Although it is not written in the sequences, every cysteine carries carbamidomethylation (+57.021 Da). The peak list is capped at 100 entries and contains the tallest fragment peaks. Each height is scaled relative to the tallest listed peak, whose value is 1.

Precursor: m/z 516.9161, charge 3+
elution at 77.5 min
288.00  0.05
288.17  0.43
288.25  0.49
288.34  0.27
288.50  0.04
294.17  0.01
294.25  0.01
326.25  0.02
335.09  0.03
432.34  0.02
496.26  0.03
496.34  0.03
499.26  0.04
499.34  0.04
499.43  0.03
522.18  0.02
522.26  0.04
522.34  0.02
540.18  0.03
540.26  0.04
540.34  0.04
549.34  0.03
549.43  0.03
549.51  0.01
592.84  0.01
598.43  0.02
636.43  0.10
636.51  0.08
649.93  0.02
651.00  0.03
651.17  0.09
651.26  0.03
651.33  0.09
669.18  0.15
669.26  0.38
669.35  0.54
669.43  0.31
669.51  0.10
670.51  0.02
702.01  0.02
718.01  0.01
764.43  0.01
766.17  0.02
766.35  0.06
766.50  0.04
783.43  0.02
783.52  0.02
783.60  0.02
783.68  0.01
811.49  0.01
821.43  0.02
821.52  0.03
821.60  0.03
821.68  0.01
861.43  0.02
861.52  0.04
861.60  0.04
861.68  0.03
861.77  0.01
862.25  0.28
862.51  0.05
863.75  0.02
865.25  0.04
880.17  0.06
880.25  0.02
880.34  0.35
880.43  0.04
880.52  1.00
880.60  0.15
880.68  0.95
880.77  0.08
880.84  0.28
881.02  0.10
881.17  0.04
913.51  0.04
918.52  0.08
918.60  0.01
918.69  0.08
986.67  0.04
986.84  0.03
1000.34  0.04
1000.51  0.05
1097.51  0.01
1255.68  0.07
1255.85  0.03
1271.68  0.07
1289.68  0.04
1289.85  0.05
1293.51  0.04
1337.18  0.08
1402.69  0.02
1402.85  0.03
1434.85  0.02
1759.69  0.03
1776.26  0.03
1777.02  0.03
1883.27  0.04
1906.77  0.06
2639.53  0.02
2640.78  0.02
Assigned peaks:
294.25 → y2 +FK
549.43 → y5 +ALA
636.43 → y6 +S
783.52 → y7 +F
880.52 → y8 +P
540.26 → b5
669.35 → b6 +E
766.35 → b7 +P
913.51 → b8 +F
1000.51 → b9 +S
1255.68 → b12 +ALA
1402.85 → b13 +F
862.51 → y8-H2O
496.34 → y9-H2O++
522.26 → b5-H2O
651.17 → b6-H2O
Best candidate: HADDTEPFSALAFK (near certain)
Formula: C70H101N17O23
Monoisotopic mass: 1547.7256 Da
Precursor mass error: +0.5 ppm
Bonds covered: 7 of 13
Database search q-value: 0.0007
Protein match: Elongation factor G (fusA, Q6MU82)
Position in protein: 300-313

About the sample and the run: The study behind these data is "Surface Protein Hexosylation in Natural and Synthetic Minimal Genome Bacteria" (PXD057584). Species listed for the study: Mycoplasmoides genitalium G37 and Mycoplasma mycoides subsp. capri str. GM12. Sample conditions: strain: JCVI-Syn3A; material: membrane-enriched cell fraction; genotype: synthetic minimal genome; medium: SP4 medium with 3 mg/mL maltose; time: stationary phase; extract: trypsin/Lys-C digest, C18 cleanup. Proteolysis: trypsin. Recorded on LTQ Orbitrap Velos Pro. Fragment masses are of low resolution, good to about 0.5 m/z.